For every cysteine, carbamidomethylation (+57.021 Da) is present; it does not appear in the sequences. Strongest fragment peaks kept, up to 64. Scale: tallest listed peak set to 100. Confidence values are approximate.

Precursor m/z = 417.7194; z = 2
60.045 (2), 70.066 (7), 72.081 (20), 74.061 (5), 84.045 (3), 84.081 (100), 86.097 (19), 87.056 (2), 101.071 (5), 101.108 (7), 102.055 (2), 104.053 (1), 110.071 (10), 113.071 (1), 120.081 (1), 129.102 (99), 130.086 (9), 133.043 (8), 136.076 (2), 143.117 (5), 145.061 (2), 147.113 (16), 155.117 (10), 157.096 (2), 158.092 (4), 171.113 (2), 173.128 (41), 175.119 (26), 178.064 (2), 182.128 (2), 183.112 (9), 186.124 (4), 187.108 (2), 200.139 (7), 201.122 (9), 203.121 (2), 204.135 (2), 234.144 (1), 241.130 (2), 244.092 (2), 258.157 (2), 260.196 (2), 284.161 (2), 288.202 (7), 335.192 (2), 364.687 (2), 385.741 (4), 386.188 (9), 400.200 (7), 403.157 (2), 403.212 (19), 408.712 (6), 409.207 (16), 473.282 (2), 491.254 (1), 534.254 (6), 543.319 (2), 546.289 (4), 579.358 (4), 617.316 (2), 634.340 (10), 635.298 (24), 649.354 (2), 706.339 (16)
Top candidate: KATMPMR
Est. probability: 0.99
PTMs: none | Calculated monoisotopic mass: 833.4252 Da | Precursor error: -1.1 ppm | Cleavages seen: 5 of 6 | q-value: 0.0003 | Measured neutral mass: 833.424 Da | Residues the ladder does not order: P5-M6
Interpreted peaks:
P immonium	70.07
T immonium	74.06
K-NH3 immonium	84.08
a1	101.11
M immonium	104.05
y1-NH3	158.09
y1	175.12
b2-H2O	182.13
b2-NH3	183.11
b2	200.14
b3-NH3	284.16
y3-NH3	386.19
y3	403.21
precursor-H2O++	408.71
precursor-NH3++	409.21
y4	534.25
y5	635.30
y6	706.34

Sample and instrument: The sample is from Nasonia vitripennis. Cleavage enzyme: trypsin. Instrument of acquisition: Q Exactive HF.